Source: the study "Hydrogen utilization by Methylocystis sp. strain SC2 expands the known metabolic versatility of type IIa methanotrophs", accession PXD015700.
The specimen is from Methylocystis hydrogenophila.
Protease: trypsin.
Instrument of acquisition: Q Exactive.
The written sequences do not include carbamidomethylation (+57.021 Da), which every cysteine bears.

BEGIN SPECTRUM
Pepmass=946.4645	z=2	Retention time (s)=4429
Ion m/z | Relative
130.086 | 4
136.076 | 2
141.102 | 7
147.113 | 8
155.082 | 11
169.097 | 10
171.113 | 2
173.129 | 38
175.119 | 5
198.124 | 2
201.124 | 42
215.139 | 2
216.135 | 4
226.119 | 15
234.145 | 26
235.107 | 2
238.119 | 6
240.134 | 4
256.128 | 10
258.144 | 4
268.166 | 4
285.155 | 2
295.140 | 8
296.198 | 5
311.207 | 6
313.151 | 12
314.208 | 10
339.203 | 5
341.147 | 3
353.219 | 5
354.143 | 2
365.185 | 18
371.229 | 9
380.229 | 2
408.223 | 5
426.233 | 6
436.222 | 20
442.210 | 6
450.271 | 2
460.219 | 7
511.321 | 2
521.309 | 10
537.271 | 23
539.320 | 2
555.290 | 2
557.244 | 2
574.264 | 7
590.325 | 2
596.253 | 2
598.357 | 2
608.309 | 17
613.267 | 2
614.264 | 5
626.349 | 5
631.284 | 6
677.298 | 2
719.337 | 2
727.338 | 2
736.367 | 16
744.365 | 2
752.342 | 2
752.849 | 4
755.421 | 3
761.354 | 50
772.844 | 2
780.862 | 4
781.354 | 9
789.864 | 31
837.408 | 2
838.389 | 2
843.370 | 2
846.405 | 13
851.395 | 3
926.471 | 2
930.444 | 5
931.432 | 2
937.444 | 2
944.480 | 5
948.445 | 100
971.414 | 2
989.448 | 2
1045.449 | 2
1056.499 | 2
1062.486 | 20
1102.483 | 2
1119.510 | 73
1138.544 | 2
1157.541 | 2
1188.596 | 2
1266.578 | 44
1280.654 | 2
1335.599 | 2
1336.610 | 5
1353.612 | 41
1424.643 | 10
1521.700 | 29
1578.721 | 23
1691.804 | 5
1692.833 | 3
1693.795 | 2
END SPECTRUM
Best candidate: SLLGPASFGNPDQATAMSK (confidence 0.99)
Mass error: -0.1 ppm; Precursor neutral mass: 1890.914 Da
Interpreted peaks: 130.086 y1-NH3, 141.102 int PA-CO, 147.113 y1, 155.082 int GP, 169.097 int PA, 171.113 int LG, 173.129 a2, 201.124 b2, 216.135 y2-H2O, 226.119 int GPA, 234.145 y2, 235.107 int SF, 238.119 int PAS-H2O, 256.128 int PAS, 268.166 int LGP, 296.198 b3-H2O, 313.151 int GPAS, 314.208 b3, 339.203 int LGPA, 341.147 int PDQ, 353.219 b4-H2O, 365.185 y3, 371.229 b4, 436.222 y4, 450.271 b5-H2O, 460.219 int PASFG, 511.321 a6, 521.309 b6-H2O, 537.271 y5, 539.320 b6, 574.264 int PASFGN, 598.357 a7, 608.309 y6, 626.349 b7, 719.337 y7-NH3, 736.367 y7, 752.342 y15-H2O++, 761.354 y15++, 780.862 y16-H2O++, 781.354 y16-NH3++, 789.864 y16++, 837.408 y17-H2O++, 846.405 y17++, 851.395 y8, 926.471 b10-H2O, 930.444 y9-H2O, 944.480 b10, 948.445 y9, 1062.486 y10, 1102.483 y11-NH3, 1119.510 y11, 1138.544 b12-H2O, 1266.578 y12, 1335.599 y13-H2O, 1353.612 y13, 1424.643 y14, 1521.700 y15, 1578.721 y16, 1691.804 y17